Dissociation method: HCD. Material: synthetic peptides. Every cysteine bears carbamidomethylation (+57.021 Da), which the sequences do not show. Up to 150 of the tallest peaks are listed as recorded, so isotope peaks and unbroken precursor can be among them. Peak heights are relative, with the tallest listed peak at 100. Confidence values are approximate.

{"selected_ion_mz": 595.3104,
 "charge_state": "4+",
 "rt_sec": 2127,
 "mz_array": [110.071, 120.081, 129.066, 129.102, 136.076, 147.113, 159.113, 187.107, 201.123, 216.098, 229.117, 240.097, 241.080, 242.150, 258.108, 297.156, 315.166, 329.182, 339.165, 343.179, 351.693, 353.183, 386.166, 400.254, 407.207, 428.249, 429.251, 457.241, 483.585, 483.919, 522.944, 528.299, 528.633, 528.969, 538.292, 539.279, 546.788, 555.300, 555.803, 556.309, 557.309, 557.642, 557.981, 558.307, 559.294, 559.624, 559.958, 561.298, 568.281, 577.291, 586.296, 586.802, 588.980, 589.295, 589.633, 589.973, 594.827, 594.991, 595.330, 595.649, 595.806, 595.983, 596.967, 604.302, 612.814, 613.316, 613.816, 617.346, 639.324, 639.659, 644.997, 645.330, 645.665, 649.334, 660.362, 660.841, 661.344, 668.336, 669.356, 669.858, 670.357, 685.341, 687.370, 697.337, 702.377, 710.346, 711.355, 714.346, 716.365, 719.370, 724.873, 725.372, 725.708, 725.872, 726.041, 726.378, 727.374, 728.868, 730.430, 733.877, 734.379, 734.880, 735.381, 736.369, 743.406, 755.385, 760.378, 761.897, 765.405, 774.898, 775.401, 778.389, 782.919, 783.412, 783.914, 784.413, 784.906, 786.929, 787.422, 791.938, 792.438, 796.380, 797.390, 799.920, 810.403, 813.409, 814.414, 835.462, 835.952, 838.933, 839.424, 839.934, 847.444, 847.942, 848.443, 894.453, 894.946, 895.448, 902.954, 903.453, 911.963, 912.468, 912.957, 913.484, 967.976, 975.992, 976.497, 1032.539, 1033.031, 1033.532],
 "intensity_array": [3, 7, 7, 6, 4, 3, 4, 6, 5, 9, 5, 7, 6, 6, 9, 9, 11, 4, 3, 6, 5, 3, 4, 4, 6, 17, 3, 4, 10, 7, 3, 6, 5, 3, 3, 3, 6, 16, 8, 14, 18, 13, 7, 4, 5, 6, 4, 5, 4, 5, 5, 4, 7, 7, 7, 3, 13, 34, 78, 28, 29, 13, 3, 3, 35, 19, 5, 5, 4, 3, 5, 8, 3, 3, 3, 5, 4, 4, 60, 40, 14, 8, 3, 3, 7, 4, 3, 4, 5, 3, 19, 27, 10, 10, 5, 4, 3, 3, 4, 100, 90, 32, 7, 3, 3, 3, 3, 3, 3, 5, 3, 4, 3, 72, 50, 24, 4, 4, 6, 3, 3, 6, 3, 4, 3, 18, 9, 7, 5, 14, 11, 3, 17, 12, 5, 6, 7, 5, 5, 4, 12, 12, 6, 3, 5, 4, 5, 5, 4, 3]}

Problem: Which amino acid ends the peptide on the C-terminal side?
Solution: Lysine (K)

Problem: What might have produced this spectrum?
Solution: VSQLQEQVELDQNHLQRWK, probability 99%

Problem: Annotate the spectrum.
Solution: 147.113 y1+ | 617.346 y4+ | 730.430 y5+ | 555.300 y8++ | 612.814 y9++ | 669.356 y10++ | 733.877 y11++ | 783.412 y12++ | 847.444 y13++ | 911.963 y14++ | 975.992 y15++ | 1032.539 y16++ | 187.107 b2+ | 315.166 b3+ | 428.249 b4+ | 813.409 b7+ | 129.102 y1-H2O+ | 546.788 y8-NH3++ | 604.302 y9-NH3++ | 660.841 y10-NH3++ | 724.873 y11-H2O++ | 774.898 y12-NH3++ | 838.933 y13-NH3++ | 902.954 y14-H2O++ | 297.156 b3-H2O+ | 539.279 b5-NH3+ | 796.380 b7-NH3+ | 159.113 a2+ | 400.254 a4+ | 201.123 VE-CO internal | 216.098 SQ internal | 229.117 VE internal | 240.097 QE-H2O internal | 242.150 QL internal | 258.108 QE internal | 329.182 SQL internal | 386.166 QEQ internal | 457.241 SQLQ internal | 110.071 imm. H | 429.251 b4+ 13C | 555.803 y8++ 13C | 613.316 y9++ 13C | 613.816 y9++ 13C2 | 661.344 y10-NH3++ 13C | 669.858 y10++ 13C | 670.357 y10++ 13C2 | 725.372 y11-H2O++ 13C | 725.872 y11-H2O++ 13C2 | 726.378 y11-H2O++ 13C3 | 734.379 y11++ 13C | 734.880 y11++ 13C2 | 735.381 y11++ 13C3 | 775.401 y12-NH3++ 13C | 783.914 y12++ 13C | 784.413 y12++ 13C2 | 797.390 b7-NH3+ 13C | 814.414 b7+ 13C | 847.942 y13++ 13C | 848.443 y13++ 13C2 | 903.453 y14-H2O++ 13C | 912.468 y14++ 13C | 976.497 y15++ 13C

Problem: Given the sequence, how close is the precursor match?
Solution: The m/z calculates to 595.3107, so the error is -0.6 ppm.

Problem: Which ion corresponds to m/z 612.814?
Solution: m/z 612.814: y9++, the last 9 residues (DQNHLQRWK), charge 2+.